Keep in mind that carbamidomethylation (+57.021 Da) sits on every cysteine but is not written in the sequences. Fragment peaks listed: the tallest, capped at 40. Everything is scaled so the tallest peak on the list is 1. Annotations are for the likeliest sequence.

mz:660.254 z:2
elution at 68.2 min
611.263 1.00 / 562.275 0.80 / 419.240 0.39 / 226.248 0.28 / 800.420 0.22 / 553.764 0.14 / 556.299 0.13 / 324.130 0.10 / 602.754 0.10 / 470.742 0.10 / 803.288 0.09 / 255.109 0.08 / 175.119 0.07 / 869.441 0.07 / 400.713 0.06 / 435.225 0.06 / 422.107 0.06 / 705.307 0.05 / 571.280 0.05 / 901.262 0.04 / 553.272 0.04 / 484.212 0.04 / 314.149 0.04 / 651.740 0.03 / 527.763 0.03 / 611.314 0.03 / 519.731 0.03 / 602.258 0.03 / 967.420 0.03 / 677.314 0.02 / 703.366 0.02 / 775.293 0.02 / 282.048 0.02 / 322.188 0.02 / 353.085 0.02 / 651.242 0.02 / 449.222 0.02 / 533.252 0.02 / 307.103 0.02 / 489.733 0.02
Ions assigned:
- 175.119: y1 +R
- 322.188: y2 +F
- 419.240: y3 +P
- 556.299: y4 +H
- 703.366: y5 +F
- 800.420: y6 +P
- 400.713: y6 2+
- 967.420: y7 +S[Phospho]
- 484.212: y7 2+
- 519.731: y8 2+ +A
- 282.048: b2 +S[Phospho]N
- 353.085: b3 +A
- 901.262: b7
- 869.441: y7-H3PO4
- 435.225: y7-H3PO4 2+
- 470.742: y8-H3PO4 2+
- 527.763: y9-H3PO4 2+
- 255.109: b3-H3PO4
- 422.107: b4-H3PO4
- 803.288: b7-H3PO4
- 611.263: precursor-H3PO4 2+
- 651.242: precursor-H2O 2+
- 651.740: precursor-NH3 2+
Sequences that fit:
1. S[Phospho]NAS[Phospho]PFHPFR | secure
Molecular formula: C53H76N16O20P2
Theoretical neutral mass: 1318.4897 Da
Explained intensity: 60%
Precursor neutral mass: 1318.493 Da

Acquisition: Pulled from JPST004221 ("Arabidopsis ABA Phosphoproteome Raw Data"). The biological material was derived from Arabidopsis thaliana. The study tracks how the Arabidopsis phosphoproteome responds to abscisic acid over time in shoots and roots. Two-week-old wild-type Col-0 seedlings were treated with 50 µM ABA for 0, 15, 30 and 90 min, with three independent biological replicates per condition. Recorded for this sample: strain: Col-0; genotype: wild type; material: root; treatment: abscisic acid (ABA); dose: 50 µM; time: 0 min; extract: phosphopeptide enrichment (HAMMOC). Protease: trypsin. Peptides were fragmented with HCD and the spectra were recorded on Q Exactive.